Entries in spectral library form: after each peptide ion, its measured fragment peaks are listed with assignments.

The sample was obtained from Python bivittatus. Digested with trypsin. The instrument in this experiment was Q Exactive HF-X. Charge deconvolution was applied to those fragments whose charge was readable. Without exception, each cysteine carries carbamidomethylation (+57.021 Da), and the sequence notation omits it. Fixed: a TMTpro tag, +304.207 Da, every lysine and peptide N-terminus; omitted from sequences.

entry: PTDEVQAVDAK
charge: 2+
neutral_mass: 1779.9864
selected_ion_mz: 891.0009
ions:
  173.150: 1
  175.119: 2
  230.170: 9
  232.177: 2
  233.180: 5
  305.214: 8  # tag ion
  323.225: 2
  388.288: 2
  451.320: 11  # y1
  503.315: 3  # b2
  520.345: 1
  522.357: 21  # y2
  618.342: 15  # b3
  637.384: 12  # y3
  719.390: 2  # a4
  736.452: 7  # y4
  747.384: 13  # b4
  807.490: 9  # y5
  818.461: 2  # a5
  846.453: 6  # b5
  847.455: 7
  863.481: 1
  882.496: 5
  918.529: 1  # y6-NH3
  919.524: 1
  935.548: 3  # y6
  936.551: 5
  974.510: 6  # b6
  975.514: 7
  1034.616: 5  # y7
  1045.548: 12  # b7
  1099.501: 1
  1103.521: 3
  1109.754: 2
  1144.617: 9  # b8
  1146.637: 2  # y8-NH3
  1163.656: 6  # y8
  1242.627: 1  # b9-NH3
  1260.647: 17
  1279.689: 2
  1331.685: 5
  1379.735: 1  # y10
  1477.792: 3
  1549.821: 2
  1552.835: 4
  1602.844: 2
  1607.860: 4
  1620.860: 18
  1625.876: 43
  1781.995: 100
  2419.372: 1
Reliability: almost certain